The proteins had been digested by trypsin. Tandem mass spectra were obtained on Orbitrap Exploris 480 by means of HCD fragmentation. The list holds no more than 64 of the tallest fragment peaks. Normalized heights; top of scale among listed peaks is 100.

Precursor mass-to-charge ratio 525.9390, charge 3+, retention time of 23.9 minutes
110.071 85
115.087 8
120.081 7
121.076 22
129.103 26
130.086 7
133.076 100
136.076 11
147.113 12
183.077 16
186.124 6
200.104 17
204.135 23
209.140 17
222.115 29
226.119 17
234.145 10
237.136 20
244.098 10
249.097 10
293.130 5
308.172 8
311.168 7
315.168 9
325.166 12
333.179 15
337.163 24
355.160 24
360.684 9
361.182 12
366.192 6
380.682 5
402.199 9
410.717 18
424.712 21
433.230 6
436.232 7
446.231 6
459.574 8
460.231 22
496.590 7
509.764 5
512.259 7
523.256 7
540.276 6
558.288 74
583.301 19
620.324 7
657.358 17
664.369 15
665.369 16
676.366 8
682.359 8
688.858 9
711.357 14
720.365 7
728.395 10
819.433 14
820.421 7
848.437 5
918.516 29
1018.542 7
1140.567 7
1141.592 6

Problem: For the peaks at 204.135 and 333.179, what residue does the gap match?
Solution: Delta = 129.044; match: glutamate (E) (residue mass 129.043).

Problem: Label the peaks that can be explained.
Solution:
* 147.11 = y(1) +K
* 204.14 = y(2) +G
* 333.18 = y(3) +E
* 558.29 = y(5) +PQ
* 657.36 = y(6) +V
* 728.40 = y(7) +A
* 433.23 = y(8)(2+) +H
* 1140.57 = y(10) +FQ
* 620.32 = y(11)(2+) +V
* 688.86 = y(12)(2+) +H
* 459.57 = y(12)(3+)
* 200.10 = b(2) +AQ
* 337.16 = b(3) +H
* 436.23 = b(4) +V
* 583.30 = b(5) +F
* 711.36 = b(6) +Q
* 424.71 = b(7)(2+) +H
* 460.23 = b(8)(2+) +A
* 509.76 = b(9)(2+) +V
* 129.10 = y(1)-H2O
* 130.09 = y(1)-NH3
* 186.12 = y(2)-H2O
* 315.17 = y(3)-H2O
* 222.12 = y(4)-H2O(2+)
* 540.28 = y(5)-H2O
* 848.44 = y(8)-NH3
* 183.08 = b(2)-NH3
* 209.14 = int(HV-CO)
* 226.12 = int(PQ)
* 237.14 = int(HV)
* 308.17 = int(HAV)
* 355.16 = int(PQE)
* 512.26 = int(QHVF)
* 110.07 = immonium H
* 120.08 = immonium F

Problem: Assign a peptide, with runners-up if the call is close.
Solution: AQHVFQHAVPQEGK
Estimated probability: 99%